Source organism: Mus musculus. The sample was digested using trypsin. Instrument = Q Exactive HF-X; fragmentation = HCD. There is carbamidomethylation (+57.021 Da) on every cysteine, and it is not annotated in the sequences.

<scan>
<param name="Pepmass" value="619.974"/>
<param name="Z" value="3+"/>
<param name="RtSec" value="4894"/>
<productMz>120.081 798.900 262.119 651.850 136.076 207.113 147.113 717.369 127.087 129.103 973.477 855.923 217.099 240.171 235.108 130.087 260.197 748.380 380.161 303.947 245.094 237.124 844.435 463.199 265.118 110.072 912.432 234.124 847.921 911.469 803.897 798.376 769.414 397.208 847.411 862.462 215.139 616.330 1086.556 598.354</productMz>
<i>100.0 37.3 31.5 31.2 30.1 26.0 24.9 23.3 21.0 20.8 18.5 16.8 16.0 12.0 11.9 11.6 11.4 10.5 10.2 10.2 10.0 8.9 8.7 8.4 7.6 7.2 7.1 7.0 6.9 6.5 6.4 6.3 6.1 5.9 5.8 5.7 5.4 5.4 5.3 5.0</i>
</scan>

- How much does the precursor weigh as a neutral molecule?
  (m/z − 1.00728) × 3 = 1856.900 Da.

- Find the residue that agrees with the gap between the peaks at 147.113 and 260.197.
  Taking the difference yields 113.084, in agreement with leucine or isoleucine (L/I), residue mass 113.084.

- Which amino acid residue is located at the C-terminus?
  Lysine, i.e. K.

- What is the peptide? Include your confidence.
  1. FNYMAEREDELSLIK (0.99)

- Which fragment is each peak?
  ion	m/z
y1	147.113
y2	260.197
y10++	616.330
y11++	651.850
y12++	717.369
y13++	798.900
y14++	855.923
b2	262.119
y1-H2O	129.103
y1-NH3	130.087
b2-NH3	245.094
a2	234.124
immonium F	120.081
immonium Y	136.076